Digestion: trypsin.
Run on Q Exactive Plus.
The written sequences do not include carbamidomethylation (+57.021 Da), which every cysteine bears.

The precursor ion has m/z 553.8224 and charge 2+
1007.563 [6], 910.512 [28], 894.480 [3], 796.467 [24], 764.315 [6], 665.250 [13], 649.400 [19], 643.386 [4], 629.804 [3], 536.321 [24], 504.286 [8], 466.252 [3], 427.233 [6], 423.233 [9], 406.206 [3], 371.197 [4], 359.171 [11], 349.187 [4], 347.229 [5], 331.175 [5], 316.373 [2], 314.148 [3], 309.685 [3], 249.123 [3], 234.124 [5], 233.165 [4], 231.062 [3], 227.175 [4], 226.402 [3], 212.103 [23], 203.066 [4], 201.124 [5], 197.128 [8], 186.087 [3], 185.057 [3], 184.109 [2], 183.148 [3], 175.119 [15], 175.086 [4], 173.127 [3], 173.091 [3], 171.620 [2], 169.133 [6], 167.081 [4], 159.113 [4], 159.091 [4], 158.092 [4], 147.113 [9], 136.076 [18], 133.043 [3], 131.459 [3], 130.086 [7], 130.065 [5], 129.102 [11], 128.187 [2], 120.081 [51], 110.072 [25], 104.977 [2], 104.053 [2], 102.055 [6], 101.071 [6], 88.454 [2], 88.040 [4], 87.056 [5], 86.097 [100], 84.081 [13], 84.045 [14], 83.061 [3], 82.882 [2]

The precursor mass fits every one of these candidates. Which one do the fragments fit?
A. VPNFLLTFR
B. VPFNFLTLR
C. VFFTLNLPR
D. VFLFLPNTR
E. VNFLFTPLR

A - VPNFLLTFR. A count of matched b and y ions gives 9 for A, 6 for B, 3 for C, 3 for D and 3 for E.

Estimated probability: 99%
Marked peaks:
86.097 immonium L/I
87.056 immonium N
120.081 immonium F
158.092 y1-NH3+
169.133 a2+
175.119 y1+
184.109 int PN-CO
197.128 b2+
212.103 int PN
227.175 int LL
249.123 int TF
359.171 int PNF
406.206 y3-NH3+
423.233 y3+
504.286 y8++
536.321 y4+
649.400 y5+
796.467 y6+
910.512 y7+
1007.563 y8+